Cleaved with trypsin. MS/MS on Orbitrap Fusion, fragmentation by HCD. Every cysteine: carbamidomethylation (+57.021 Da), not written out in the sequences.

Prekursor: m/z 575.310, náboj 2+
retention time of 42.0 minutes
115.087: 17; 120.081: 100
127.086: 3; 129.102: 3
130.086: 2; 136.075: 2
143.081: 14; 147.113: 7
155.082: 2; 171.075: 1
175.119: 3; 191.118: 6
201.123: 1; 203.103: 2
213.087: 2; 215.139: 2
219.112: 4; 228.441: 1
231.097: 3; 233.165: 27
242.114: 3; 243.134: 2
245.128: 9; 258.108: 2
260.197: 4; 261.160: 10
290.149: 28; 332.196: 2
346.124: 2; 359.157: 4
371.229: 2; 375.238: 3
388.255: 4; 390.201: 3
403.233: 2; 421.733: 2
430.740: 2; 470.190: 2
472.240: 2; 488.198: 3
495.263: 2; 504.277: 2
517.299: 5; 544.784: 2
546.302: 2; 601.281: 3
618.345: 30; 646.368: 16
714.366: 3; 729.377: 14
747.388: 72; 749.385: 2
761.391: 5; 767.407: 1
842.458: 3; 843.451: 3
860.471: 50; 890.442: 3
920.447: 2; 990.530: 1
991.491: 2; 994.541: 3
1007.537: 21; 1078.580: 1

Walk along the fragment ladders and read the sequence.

For the precursor at m/z 575.310 in charge state 2+, the neutral mass is 1148.605 Da.

From a start of water plus a proton (19.018), the y ions read from the C-terminal end:
y1 147.113: +128.095 = K
y2 260.197: +113.084 = L/I
y3 388.255: +128.058 = Q
y4 517.299: +129.044 = E
y5 618.345: +101.046 = T
y6 747.388: +129.043 = E
y7 860.471: +113.083 = L/I
y8 1007.537: +147.066 = F
y9 1078.580: +71.043 = A
Delta (MH+ - last y): 71.03 = A

With a proton (1.007) as the starting point, the b ladder from the N-terminus reads:
b2 143.081: +142.074 = a mass that would fit A + A
b3 290.149: +147.068 = F
b4 403.233: +113.084 = L/I

For the matched peptide, AAFLETEQLK, the calculated mass is 1148.608 Da. The mass differences alone cannot distinguish L from I.

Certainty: high, 99%
Peak labels: 115.087 is a2 | 120.081 is imm. F | 129.102 is y1-H2O | 130.086 is y1-NH3 | 143.081 is b2 | 147.113 is y1 | 191.118 is internal-AF-CO | 203.103 is internal-ET-CO | 213.087 is internal-ET-H2O | 215.139 is internal-LE-CO | 219.112 is internal-AF | 231.097 is internal-ET | 233.165 is internal-FL-CO | 243.134 is internal-LE | 258.108 is internal-EQ | 260.197 is y2 | 261.160 is internal-FL | 290.149 is b3 | 332.196 is internal-AFL | 359.157 is internal-TEQ | 371.229 is y3-NH3 | 375.238 is a4 | 388.255 is y3 | 390.201 is internal-FLE | 403.233 is b4 | 421.733 is y7-H2O^2+ | 430.740 is y7^2+ | 472.240 is internal-TEQL | 488.198 is internal-ETEQ | 504.277 is y8^2+ | 517.299 is y4 | 618.345 is y5 | 729.377 is y6-H2O | 747.388 is y6 | 842.458 is y7-H2O | 843.451 is y7-NH3 | 860.471 is y7 | 1007.537 is y8 | 1078.580 is y9